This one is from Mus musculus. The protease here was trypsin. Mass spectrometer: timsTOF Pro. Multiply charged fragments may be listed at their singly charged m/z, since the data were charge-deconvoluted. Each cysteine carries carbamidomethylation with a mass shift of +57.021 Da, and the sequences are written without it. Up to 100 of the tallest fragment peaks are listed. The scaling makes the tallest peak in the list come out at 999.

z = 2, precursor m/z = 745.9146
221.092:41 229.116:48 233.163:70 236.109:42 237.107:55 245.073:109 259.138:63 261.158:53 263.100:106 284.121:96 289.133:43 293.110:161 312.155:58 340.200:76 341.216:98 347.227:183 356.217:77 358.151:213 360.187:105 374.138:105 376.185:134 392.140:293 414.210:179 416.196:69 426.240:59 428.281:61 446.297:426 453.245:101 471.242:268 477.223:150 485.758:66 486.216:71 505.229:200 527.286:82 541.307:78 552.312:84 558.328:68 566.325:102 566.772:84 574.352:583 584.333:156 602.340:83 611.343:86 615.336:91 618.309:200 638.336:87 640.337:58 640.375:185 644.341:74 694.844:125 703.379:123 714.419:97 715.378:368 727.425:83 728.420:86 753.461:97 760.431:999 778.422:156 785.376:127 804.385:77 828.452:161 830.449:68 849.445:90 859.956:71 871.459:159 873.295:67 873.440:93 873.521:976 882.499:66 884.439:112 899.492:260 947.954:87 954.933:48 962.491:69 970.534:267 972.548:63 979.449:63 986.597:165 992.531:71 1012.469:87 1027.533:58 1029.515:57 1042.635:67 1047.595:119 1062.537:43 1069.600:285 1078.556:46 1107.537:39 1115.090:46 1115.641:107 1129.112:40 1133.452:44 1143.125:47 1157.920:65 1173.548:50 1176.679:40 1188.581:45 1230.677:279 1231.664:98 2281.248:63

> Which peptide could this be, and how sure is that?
{"IFDEILWQVLSK": "99%"}

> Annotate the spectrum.
347.227 is y3, 446.297 is y4, 574.352 is y5, 760.431 is y6, 873.521 is y7, 986.597 is y8, 1115.641 is y9, 558.328 is y9++, 1230.677 is y10, 261.158 is b2, 376.185 is b3, 505.229 is b4, 618.309 is b5, 428.281 is y4-H2O, 233.163 is a2, 341.216 is int. QVL, 356.217 is int. EIL, 392.140 is int. FDE, 414.210 is int. WQV, 471.242 is int. DEIL, 541.307 is int. ILWQ

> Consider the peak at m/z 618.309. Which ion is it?
Peak at m/z 618.309, assigned b5: the first 5 residues (IFDEI), charge 1+.